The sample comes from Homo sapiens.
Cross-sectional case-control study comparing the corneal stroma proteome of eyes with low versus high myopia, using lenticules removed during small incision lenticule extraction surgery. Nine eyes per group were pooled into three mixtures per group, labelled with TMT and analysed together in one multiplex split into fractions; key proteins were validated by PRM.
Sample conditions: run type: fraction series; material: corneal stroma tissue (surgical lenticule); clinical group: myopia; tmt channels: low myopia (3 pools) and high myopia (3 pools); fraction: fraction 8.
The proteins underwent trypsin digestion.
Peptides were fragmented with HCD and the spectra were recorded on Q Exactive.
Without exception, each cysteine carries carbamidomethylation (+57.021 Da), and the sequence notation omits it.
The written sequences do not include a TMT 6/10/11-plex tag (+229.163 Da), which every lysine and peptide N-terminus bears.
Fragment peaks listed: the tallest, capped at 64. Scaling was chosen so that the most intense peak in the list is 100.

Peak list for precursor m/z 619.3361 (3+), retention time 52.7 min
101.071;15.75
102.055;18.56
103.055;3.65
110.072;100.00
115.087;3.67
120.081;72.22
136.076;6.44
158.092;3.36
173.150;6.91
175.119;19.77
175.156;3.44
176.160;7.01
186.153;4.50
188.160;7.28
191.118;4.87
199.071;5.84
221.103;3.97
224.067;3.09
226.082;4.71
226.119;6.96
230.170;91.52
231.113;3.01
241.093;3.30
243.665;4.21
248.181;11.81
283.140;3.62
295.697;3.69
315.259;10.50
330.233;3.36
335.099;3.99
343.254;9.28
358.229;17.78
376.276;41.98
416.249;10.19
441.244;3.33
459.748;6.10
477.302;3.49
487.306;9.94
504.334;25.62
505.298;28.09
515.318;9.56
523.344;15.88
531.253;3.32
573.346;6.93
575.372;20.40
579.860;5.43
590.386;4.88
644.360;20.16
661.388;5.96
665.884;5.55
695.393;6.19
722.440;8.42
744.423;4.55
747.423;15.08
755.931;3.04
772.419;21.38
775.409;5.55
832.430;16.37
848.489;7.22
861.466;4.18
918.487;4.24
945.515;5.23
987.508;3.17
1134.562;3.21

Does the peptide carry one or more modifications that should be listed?
No, nothing to report.

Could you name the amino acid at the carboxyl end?
Lysine, K.

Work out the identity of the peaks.
376.276: y1 +K, 504.334: y2 +Q, 575.372: y3 +A, 722.440: y4 +F, 358.229: b1 +Q, 505.298: b2 +F, 747.423: b4 +IE, 861.466: b5 +N, 918.487: b6 +G, 1134.562: b8 +SE, 487.306: y2-NH3, 987.508: b7-H2O, 330.233: a1, 477.302: a2, 590.386: a3, 101.071: imm(Q), 102.055: imm(E), 120.081: imm(F), 230.170: tag ion

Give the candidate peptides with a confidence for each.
{"QFIENGSEFAQK": "99%"}

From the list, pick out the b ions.
b1, b2, b4, b5, b6 and b8.

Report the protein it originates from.
Extracellular glycoprotein lacritin (LACRT, Q9GZZ8), residues 115 to 126.

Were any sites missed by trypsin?
The peptide contains none.

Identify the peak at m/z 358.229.
The m/z 358.229 peak is b1, meaning the first residue (Q), charge 1+.